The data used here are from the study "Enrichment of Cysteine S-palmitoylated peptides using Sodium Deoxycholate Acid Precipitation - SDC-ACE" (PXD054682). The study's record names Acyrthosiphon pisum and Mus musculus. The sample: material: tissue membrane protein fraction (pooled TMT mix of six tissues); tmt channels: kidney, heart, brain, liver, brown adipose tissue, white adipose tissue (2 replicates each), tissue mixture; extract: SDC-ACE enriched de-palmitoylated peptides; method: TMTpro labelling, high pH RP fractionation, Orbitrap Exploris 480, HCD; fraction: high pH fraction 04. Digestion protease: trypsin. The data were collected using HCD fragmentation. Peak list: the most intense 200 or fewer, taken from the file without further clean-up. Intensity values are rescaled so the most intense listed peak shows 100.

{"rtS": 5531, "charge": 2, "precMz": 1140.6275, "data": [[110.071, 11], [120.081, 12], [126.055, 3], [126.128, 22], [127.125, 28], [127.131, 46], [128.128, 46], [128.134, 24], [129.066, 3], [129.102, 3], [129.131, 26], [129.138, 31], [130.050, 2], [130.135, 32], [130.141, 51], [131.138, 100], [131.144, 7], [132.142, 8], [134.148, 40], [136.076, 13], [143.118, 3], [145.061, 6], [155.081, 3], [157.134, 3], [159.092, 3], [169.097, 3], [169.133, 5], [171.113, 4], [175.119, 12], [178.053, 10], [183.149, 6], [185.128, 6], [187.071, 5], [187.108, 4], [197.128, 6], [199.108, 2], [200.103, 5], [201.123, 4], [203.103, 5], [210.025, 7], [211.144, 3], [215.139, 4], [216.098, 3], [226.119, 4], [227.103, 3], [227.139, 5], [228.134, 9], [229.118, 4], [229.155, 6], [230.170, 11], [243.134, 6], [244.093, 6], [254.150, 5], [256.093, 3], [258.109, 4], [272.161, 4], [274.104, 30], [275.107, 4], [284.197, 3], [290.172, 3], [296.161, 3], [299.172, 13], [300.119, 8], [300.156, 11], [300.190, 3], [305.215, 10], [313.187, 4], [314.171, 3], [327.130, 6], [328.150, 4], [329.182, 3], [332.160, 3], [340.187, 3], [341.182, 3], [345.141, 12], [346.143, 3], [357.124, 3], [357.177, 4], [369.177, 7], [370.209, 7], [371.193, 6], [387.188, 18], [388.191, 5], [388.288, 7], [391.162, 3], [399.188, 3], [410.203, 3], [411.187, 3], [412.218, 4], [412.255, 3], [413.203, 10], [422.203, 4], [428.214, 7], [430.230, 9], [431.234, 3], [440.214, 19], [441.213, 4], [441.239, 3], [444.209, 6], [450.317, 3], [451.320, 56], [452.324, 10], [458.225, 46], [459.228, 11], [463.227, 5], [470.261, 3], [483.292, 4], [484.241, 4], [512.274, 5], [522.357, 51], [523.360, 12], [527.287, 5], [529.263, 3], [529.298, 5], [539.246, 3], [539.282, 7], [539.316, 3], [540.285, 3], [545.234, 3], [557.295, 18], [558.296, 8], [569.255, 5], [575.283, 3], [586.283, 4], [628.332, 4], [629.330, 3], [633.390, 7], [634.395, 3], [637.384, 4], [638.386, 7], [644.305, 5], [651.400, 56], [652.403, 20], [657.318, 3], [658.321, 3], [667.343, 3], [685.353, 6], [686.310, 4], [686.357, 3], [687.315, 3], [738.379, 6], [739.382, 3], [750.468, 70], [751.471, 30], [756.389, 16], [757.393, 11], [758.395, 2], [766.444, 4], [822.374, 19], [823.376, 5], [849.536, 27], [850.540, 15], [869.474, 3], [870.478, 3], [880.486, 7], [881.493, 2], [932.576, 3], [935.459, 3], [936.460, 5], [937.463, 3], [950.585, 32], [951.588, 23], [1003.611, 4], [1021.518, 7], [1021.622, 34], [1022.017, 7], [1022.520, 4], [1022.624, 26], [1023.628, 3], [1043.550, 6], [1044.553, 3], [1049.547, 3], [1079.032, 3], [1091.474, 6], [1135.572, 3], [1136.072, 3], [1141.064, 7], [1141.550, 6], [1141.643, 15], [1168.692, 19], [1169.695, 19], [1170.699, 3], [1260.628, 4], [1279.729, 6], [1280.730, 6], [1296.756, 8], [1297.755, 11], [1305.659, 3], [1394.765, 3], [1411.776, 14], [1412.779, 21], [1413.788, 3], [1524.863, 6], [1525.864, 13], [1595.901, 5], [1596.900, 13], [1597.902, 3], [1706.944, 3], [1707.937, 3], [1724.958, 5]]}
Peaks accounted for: 451.320 y1, 522.357 y2, 651.400 y3, 750.468 y4, 849.536 y5, 950.585 y6, 1021.622 y7, 1168.692 y8, 1296.756 y9, 1411.776 y10, 1524.863 y11, 1595.901 y12, 145.061 b2, 274.104 b3, 387.188 b4, 458.225 b5, 557.295 b6, 685.353 b7, 756.389 b8, 869.474 b9, 633.390 y3-H2O, 932.576 y6-H2O, 1003.611 y7-H2O, 1279.729 y9-NH3, 1706.944 y13-NH3, 256.093 b3-H2O, 369.177 b4-H2O, 440.214 b5-H2O, 539.282 b6-H2O, 667.343 b7-H2O, 738.379 b8-H2O, 430.230 a5, 529.298 a6, 143.118 int(AV-CO), 157.134 int(LA-CO), 171.113 int(AV), 185.128 int(LA), 187.071 int(GE), 200.103 int(QA), 201.123 int(TV), 215.139 int(EL-CO), 216.098 int(DQ-CO), 228.134 int(VQ), 229.118 int(LD), 243.134 int(EL), 244.093 int(DQ), 254.150 int(ATV-H2O), 272.161 int(ATV), 284.197 int(LAV), 296.161 int(ELA-H2O), 299.172 int(AVQ), 300.156 int(GEL), 300.190 int(TVV), 313.187 int(QAL), 314.171 int(ELA), 357.177 int(LDQ), 370.209 int(AVQA), 371.193 int(GELA), 391.162 int(DQF), 412.255 int(LAVQ), 428.214 int(QALD), 120.081 imm F, 305.215 intact tag, 126.128 reporter, 127.125 reporter, 127.131 reporter, 128.128 reporter, 128.134 reporter, 129.131 reporter, 129.138 reporter, 130.135 reporter, 130.141 reporter, 131.138 reporter, 131.144 reporter, 132.142 reporter, 134.148 reporter, 275.107 b3 13C, 388.191 b4 13C, 431.234 a5 13C, 441.213 b5-H2O 13C, 452.324 y1 13C, 459.228 b5 13C, 523.360 y2 13C, 540.285 b6-H2O 13C, 558.296 b6 13C, 634.395 y3-H2O 13C, 652.403 y3 13C, 686.357 b7 13C, 739.382 b8-H2O 13C, 751.471 y4 13C, 757.393 b8 13C, 758.395 b8 13C2, 850.540 y5 13C, 951.588 y6 13C, 1022.624 y7 13C, 1023.628 y7 13C2, 1169.695 y8 13C, 1170.699 y8 13C2, 1280.730 y9-NH3 13C, 1297.755 y9 13C, 1412.779 y10 13C, 1413.788 y10 13C2, 1707.937 y13-NH3 13C
Peptide matches:
  SGELAVQALDQFATVVEAK[TMTpro] - 0.99
Formula: C95[13C]7H167N23[15N]2O33; Mass error: +3.1 ppm; Matched intensity: 75%; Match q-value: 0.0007; Protein: Very long-chain specific acyl-CoA dehydrogenase, mitochondrial (Acadvl, P50544); Organism: Mus musculus; Neutral mass: 2279.240 Da